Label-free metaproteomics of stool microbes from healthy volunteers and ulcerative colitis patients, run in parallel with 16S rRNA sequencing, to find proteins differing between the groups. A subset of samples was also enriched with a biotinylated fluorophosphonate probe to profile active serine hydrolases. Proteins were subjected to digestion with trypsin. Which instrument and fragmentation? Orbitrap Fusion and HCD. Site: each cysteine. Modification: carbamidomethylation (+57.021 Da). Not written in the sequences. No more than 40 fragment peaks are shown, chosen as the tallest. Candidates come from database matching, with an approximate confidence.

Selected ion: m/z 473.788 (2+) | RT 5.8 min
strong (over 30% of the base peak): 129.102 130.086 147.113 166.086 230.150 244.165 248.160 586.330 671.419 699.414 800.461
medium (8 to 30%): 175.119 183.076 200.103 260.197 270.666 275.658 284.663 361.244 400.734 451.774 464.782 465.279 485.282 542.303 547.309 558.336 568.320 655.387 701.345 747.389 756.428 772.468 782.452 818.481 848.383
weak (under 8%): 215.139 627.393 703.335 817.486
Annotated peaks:
| m/z | ion |
|---|---|
| 147.113 | y1 |
| 248.160 | y2 |
| 361.244 | y3 |
| 485.282 | b4 |
| 586.330 | b5 |
| 699.414 | b6 |
| 800.461 | b7 |
| 400.734 | b7(2+) |
| 129.102 | y1-H2O |
| 130.086 | y1-NH3 |
| 230.150 | y2-H2O |
| 568.320 | b5-H2O |
| 284.663 | b5-H2O(2+) |
| 782.452 | b7-H2O |
| 558.336 | a5 |
| 671.419 | a6 |
| 772.468 | a7 |
| 464.782 | p-H2O(2+) |
| 465.279 | p-NH3(2+) |
| 215.139 | TI internal |
Peptide matches:
#1 RINTTITK - 95%
Intensity explained: 73%